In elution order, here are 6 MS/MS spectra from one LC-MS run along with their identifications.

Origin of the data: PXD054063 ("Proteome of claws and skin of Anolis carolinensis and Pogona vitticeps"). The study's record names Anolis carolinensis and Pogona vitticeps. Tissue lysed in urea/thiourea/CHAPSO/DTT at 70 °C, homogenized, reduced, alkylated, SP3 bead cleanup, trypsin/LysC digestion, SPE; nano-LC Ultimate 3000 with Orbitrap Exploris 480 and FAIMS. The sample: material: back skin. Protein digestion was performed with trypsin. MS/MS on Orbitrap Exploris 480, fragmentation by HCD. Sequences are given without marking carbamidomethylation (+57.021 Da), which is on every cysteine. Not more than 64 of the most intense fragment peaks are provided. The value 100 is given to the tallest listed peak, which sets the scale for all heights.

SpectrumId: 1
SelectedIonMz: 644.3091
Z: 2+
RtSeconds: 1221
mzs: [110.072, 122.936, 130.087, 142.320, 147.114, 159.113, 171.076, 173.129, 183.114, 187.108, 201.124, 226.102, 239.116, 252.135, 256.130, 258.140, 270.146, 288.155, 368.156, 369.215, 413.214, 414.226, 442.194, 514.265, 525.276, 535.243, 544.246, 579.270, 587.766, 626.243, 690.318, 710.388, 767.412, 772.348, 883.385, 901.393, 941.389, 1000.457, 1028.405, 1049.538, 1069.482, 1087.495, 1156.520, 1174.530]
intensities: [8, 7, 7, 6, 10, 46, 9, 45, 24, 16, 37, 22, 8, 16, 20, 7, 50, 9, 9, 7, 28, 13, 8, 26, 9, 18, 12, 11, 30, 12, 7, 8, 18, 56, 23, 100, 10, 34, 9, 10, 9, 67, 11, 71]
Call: ISSVEEETHEK (99%)
Calculated mass: 1286.5990 Da
Matched intensity: 80%
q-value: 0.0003
Source protein: Myomesin-1 isoform X1 (MYOM1, A0ABM5GB75)
Stretches of unproven order: H9-E10
Fragment matches:
mz,ion
901.393,y7
1174.530,y10
1087.495,y9
772.348,y6
270.146,b3-H2O
159.113,int SV-CO
173.129,a2
201.124,b2
1000.457,y8
587.766,y10(2+)
413.214,y3
514.265,y4
183.114,b2-H2O
883.385,y7-H2O
535.243,y9-H2O(2+)
187.108,int SV
544.246,y9(2+)
1156.520,y10-H2O
147.114,y1
1069.482,y9-H2O
368.156,int ETH
288.155,b3
110.072,H immonium
442.194,y7-H2O(2+)
239.116,int TH
258.140,y2-H2O
369.215,b4-H2O
130.087,y1-NH3

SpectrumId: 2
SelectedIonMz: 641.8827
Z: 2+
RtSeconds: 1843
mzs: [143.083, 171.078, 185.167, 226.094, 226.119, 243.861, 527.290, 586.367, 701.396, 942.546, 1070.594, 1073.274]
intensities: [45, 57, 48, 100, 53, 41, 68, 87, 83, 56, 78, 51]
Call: IVQQLDVRPSK (90%)
Calculated mass: 1281.7405 Da
Matched intensity: 55%
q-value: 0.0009
Source protein: Collagen alpha-3(VI) chain isoform X2 (COL6A3, A0A6J0UD58)
Stretches of unproven order: I1-V2, Q4-L5, V7-K11
Fragment matches:
mz,ion
586.367,y5
701.396,y6
1070.594,y9
527.290,y9-NH3(2+)
942.546,y8
185.167,a2

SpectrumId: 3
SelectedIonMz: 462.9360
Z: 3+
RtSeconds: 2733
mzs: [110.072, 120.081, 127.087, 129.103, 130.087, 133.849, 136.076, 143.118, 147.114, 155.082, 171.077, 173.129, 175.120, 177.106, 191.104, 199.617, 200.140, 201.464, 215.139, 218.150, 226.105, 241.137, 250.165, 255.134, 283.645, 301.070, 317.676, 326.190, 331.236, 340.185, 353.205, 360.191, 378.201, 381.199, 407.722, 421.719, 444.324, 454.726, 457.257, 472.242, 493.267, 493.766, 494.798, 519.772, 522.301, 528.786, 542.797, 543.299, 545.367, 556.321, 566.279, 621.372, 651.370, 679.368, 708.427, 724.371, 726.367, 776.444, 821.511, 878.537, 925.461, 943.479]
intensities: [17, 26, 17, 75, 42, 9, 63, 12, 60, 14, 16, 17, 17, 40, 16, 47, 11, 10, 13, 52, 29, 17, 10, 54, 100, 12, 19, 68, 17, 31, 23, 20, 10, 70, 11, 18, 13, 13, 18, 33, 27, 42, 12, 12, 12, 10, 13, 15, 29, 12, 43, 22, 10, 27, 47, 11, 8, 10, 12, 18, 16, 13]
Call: RSHQGIYTLLAK (99%)
Calculated mass: 1385.7779 Da
Matched intensity: 64%
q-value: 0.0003
Source protein: Titin (TTN, A0ABM5EUM0)
Stretches of unproven order: R1-H3
Fragment matches:
mz,ion
283.645,b5(2+)
129.103,y1-H2O
381.199,b3
136.076,Y immonium
147.114,y1
255.134,b4(2+)
218.150,y2
708.427,y6
566.279,b5
130.087,y1-NH3
472.242,b8(2+)
340.185,b6(2+)
545.367,y5
679.368,b6
353.205,a3
360.191,int IYT-H2O
421.719,b7(2+)
878.537,y8
457.257,precursor-NH3(3+)
331.236,y3
110.072,H immonium
191.104,b3(2+)
925.461,b8-H2O
444.324,y4
943.479,b8
215.139,int TL
519.772,b9-H2O(2+)
821.511,y7
494.798,y9-H2O(2+)
200.140,y2-H2O
528.786,b9(2+)
378.201,int IYT
651.370,a6

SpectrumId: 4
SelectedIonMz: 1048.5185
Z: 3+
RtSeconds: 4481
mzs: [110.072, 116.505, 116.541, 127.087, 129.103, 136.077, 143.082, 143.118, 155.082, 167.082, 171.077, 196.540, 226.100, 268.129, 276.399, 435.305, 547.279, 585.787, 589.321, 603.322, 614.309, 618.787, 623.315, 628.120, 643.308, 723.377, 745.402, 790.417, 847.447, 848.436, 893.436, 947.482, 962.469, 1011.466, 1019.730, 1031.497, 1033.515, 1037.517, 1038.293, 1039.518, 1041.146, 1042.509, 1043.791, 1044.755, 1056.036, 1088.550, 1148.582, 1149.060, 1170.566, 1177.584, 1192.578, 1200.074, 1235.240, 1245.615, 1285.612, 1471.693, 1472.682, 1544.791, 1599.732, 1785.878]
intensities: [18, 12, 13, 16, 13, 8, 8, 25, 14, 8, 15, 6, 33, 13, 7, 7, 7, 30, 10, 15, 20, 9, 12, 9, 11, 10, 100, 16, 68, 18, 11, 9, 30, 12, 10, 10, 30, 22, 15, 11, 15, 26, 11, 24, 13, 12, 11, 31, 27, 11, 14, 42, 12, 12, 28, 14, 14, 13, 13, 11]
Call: NIRVFDPTTNSLSVQWDHADGPVQQYR (90%)
Calculated mass: 3142.5221 Da
Matched intensity: 59%
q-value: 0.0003
Stretches of unproven order: N1-D6, P7-S11, P22-R27
Fragment matches:
mz,ion
745.402,b6
847.447,y7
1200.074,y21(2+)
1149.060,b20(2+)
1033.515,y9
585.787,y10(2+)
962.469,y8
1285.612,y11
1170.566,y10
1042.509,precursor-H2O(3+)
614.309,b11-H2O(2+)
110.072,H immonium
790.417,y6
127.087,int GP-CO
155.082,int GP
1471.693,y12
1056.036,b18(2+)
1544.791,b14
1599.732,y13
623.315,b11(2+)
1245.615,b11
1177.584,b21(2+)
643.308,y11(2+)
893.436,y15(2+)
723.377,b13(2+)
136.077,Y immonium

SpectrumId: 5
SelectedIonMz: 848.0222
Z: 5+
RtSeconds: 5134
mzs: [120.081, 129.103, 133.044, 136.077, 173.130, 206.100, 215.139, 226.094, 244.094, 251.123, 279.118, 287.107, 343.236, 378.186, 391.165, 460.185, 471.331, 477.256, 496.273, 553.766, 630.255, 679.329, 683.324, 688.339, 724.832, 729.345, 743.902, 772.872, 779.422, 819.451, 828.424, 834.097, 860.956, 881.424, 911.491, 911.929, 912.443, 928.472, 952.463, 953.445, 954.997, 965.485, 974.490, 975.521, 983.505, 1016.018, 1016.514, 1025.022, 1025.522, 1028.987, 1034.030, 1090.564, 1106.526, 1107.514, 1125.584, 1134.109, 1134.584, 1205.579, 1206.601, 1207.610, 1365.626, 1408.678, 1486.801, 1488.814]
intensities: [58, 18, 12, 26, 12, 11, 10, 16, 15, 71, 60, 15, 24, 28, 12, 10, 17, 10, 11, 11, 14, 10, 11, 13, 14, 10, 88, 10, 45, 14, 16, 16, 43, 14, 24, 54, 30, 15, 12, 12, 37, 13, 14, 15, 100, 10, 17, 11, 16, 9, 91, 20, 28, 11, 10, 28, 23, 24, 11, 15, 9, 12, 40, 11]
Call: MFVVDKVDGDVCTLNEFSITGSTYAPEGEVFKNDKPVK (90%)
Calculated mass: 4235.0443 Da
Matched intensity: 74%
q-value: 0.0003
Source protein: Calcium-transporting ATPase (ATP2A1, A0ABM5GSL3)
Stretches of unproven order: M1-F2, D5-V7, D8-D10, T13-E16, F17-S18, P26-D34, P36-K38
Fragment matches:
mz,ion
983.505,y18(2+)
1034.030,y19(2+)
743.902,y13(2+)
251.123,a2
279.118,b2
120.081,F immonium
911.929,b16(2+)
779.422,y14(2+)
860.956,y15(2+)
1486.801,y13
954.997,y17(2+)
1106.526,b10
378.186,b3
136.077,Y immonium
343.236,y3
911.491,y16(2+)
1205.579,b11
1090.564,y20(2+)
129.103,y1-H2O
471.331,y4
1025.522,y19-NH3(2+)
244.094,int NE
1207.610,y22(2+)
819.451,b7
724.832,b13-H2O(2+)
974.490,y18-H2O(2+)
391.165,int NEF
133.044,C(cam) immonium
1025.022,y19-H2O(2+)
553.766,b10(2+)
496.273,y13(3+)
683.324,b12(2+)
1125.584,y21-NH3(2+)
477.256,b4
215.139,int TL
1028.987,b18(2+)
1365.626,b12

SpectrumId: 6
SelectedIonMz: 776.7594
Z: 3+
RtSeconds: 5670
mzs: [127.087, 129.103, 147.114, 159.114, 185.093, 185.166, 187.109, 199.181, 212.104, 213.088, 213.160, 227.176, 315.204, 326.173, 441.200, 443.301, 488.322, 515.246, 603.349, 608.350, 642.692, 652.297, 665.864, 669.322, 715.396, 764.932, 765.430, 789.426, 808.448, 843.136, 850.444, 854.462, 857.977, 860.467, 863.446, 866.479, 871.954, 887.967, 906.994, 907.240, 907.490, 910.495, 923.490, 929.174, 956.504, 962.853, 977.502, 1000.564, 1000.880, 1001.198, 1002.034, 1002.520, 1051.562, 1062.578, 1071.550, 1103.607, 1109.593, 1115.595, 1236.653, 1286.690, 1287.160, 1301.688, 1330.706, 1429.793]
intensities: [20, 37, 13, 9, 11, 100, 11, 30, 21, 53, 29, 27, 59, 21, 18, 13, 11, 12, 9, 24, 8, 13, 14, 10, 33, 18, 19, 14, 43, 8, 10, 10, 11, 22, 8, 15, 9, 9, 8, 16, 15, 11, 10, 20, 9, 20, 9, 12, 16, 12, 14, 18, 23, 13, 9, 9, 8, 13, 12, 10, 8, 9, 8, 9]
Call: ILVDIEKLDWDKAWDITVR (90%)
Calculated mass: 2327.2525 Da
Matched intensity: 16%
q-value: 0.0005
Source protein: Alpha-1,4 glucan phosphorylase (PYGM, A0A6J0UG01)
Stretches of unproven order: D4-I5, E6-W10, D11-K12, I16-R19
Fragment matches:
mz,ion
199.181,a2
227.176,b2
1051.562,y17(2+)
860.467,y7
1002.034,y16(2+)
789.426,y6
488.322,y4
854.462,b14-H2O(2+)
887.967,y14(2+)
603.349,y5
1103.607,y9